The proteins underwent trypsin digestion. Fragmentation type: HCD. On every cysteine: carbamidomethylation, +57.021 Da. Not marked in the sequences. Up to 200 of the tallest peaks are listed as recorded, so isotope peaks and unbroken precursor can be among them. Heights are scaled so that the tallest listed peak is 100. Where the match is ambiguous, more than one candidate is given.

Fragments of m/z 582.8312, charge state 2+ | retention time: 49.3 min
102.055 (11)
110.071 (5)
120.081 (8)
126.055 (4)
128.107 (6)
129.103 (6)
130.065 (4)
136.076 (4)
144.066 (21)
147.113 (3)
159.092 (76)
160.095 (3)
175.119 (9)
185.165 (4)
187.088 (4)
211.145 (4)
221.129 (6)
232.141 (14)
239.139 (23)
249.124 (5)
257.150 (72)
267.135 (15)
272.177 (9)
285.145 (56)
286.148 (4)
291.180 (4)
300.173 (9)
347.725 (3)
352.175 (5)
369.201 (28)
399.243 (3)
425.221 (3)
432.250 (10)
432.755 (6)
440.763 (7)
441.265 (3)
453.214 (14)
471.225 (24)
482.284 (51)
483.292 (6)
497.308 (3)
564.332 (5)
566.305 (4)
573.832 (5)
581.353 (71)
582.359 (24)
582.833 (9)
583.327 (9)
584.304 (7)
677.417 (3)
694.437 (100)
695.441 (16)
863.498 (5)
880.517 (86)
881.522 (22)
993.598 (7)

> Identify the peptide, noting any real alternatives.
* [Acetyl]-ELWLVIHGR - 99%

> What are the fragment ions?
102.055 -> E immonium, 110.071 -> H immonium, 144.066 -> a1, 159.092 -> W immonium, 160.095 -> W immonium M+1, 175.119 -> y1, 232.141 -> y2, 257.150 -> a2, 267.135 -> b2-H2O, 272.177 -> int LW-CO, 285.145 -> b2, 286.148 -> b2 M+1, 291.180 -> y5²⁺, 300.173 -> int LW, 347.725 -> y6²⁺, 352.175 -> y3-NH3, 369.201 -> y3, 432.250 -> y7-NH3²⁺, 432.755 -> y7-NH3²⁺ M+1, 440.763 -> y7²⁺, 441.265 -> y7²⁺ M+1, 453.214 -> b3-H2O, 471.225 -> b3, 482.284 -> y4, 483.292 -> y4 M+1, 497.308 -> y8²⁺, 564.332 -> y5-NH3, 582.833 -> p²⁺, 677.417 -> y6-NH3, 694.437 -> y6, 695.441 -> y6 M+1, 863.498 -> y7-NH3, 880.517 -> y7, 881.522 -> y7 M+1, 993.598 -> y8

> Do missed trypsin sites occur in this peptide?
Missed sites: 0.

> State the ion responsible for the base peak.
mz=694.437; ion=y6; description=the last 6 residues (LVIHGR), charge 1+